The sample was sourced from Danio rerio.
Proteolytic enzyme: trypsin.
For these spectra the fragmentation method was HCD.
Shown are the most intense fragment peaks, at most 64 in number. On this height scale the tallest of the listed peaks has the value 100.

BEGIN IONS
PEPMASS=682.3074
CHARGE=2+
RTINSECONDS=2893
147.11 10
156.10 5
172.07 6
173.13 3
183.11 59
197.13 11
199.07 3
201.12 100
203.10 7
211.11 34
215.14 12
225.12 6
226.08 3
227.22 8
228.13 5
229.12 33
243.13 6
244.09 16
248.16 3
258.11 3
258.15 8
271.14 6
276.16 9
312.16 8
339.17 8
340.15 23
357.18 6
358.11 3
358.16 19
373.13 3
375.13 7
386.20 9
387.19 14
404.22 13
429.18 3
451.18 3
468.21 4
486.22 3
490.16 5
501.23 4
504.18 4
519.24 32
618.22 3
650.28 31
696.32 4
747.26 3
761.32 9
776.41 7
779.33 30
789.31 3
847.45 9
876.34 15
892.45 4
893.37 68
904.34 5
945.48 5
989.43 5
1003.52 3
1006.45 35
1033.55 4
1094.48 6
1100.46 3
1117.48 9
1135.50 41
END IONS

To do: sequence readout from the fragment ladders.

Neutral precursor mass: 1362.600 Da, from m/z 682.3074 at charge 2+.

y ladder as read from the C-terminus, with water plus a proton (19.018) as the base:
y1 147.11: +128.09 = K
y2 276.16: +129.05 = E
y3 404.22: +128.06 = Q
y4 519.24: +115.02 = D
y5 650.28: +131.04 = M
y6 779.33: +129.05 = E
y7 893.37: +114.04 = N
y8 1006.45: +113.08 = L/I
y9 1135.50: +129.05 = E
Mass difference, last y ion to MH+: 228.11 = a gap that fits D + L/I, or E + V, or M + P (order open)

b ladder (N-terminus first), start = proton (1.007):
b2 229.12: +228.11 = a gap that fits D + L/I, or E + V, or M + P (order open)
b3 358.16: +129.04 = E

These steps get as far as <228.11>ELNEMDQEK, leaving the gaps open. Each L may be isoleucine.

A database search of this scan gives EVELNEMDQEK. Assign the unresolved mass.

The gap of 228.11 is EV, calculated 228.111.
The peptide's calculated mass is 1362.597 Da.

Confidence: secure, 99%
Labelled peaks:
mz,ion
147.11,y1
276.16,y2
404.22,y3
519.24,y4
650.28,y5
779.33,y6
893.37,y7
1006.45,y8
1135.50,y9
229.12,b2
358.16,b3
258.15,y2-H2O
386.20,y3-H2O
387.19,y3-NH3
501.23,y4-H2O
761.32,y6-H2O
876.34,y7-NH3
989.43,y8-NH3
1117.48,y9-H2O
211.11,b2-H2O
340.15,b3-H2O
696.32,b6-H2O
201.12,a2
215.14,int(EL-CO)
225.12,int(EL-H2O)
226.08,int(NE-H2O)
228.13,int(LN)
243.13,int(EL)
244.09,int(NE)
258.11,int(QE)
339.17,int(ELN-H2O)
357.18,int(ELN)
375.13,int(NEM)
486.22,int(ELNE)
490.16,int(NEMD)
504.18,int(EMDQ)